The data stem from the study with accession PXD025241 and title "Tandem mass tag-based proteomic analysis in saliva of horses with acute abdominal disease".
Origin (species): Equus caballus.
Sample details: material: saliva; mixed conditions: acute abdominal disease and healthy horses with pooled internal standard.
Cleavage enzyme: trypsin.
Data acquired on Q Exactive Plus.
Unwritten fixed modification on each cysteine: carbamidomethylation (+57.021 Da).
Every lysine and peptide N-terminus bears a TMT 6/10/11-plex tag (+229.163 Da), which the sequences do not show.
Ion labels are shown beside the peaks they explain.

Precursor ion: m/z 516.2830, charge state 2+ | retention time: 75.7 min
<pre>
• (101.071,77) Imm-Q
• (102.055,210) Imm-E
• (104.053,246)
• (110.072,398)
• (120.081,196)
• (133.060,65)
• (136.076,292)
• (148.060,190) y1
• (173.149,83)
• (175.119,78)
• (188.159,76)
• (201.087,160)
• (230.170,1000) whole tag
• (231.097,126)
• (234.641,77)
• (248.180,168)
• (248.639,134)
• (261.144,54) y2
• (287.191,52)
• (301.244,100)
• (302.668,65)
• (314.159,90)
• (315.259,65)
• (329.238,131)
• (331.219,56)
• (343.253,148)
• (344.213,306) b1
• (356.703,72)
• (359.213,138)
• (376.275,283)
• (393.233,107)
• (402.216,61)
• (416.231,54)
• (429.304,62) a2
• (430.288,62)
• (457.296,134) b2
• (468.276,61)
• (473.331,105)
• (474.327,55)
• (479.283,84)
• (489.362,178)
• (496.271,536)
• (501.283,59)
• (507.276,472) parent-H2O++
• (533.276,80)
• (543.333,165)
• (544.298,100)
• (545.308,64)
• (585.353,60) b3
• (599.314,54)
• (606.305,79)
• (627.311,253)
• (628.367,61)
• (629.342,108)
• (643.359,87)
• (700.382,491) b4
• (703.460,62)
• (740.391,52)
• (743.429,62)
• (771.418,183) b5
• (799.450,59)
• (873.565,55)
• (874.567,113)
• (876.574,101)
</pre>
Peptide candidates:
1. NIQDALE, probability 98%
Formula: C41[13C]4H75N10[15N]O16
Monoisotopic mass: 1030.5498 Da
Mass error: +1.6 ppm
Matched intensity: 34%
Bond coverage: 6 of 6
Stretches of unproven order: none